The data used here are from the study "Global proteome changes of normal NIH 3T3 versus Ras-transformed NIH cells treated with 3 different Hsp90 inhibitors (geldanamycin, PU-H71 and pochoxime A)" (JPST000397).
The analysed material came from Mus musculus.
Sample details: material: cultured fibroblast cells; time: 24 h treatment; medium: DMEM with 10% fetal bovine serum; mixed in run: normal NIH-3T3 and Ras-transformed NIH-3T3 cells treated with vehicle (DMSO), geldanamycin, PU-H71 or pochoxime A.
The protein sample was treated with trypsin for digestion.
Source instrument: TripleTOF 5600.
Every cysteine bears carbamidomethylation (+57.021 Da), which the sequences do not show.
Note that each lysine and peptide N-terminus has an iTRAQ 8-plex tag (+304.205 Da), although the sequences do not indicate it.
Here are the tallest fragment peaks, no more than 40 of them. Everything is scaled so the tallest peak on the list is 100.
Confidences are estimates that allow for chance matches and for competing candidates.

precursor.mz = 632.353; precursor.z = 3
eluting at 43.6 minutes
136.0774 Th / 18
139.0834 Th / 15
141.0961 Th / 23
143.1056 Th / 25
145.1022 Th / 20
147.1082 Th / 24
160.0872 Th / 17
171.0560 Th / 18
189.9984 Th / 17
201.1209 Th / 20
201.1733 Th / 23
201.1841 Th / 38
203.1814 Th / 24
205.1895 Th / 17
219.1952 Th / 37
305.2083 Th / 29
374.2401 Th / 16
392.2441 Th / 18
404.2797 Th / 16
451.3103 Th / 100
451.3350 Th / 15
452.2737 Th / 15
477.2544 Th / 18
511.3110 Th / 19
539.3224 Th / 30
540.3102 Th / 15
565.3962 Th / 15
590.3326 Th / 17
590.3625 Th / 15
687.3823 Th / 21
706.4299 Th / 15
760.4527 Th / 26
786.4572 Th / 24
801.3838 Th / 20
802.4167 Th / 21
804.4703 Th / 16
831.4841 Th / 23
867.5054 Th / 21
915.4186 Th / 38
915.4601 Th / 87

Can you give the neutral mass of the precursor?
1894.037 Da, calculated as (m/z − 1.00728) × 3.

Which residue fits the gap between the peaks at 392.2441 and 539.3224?
Gap: 147.0783 | Match: phenylalanine (F) | Residue mass: 147.0684

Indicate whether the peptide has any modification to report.
The answer is no.

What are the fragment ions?
392.2441 is b1 | 451.3103 is y1 | 511.3110 is a2 | 539.3224 is b2 | 867.5054 is y5 | 915.4601 is b5

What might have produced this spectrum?
SFFDNISSELK (secure, 98%)

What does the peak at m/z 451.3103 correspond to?
The peak at m/z 451.3103 comes from y1, that is, the last residue (K), charge 1+.

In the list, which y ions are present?
y1 and y5.

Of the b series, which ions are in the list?
b1, b2 and b5.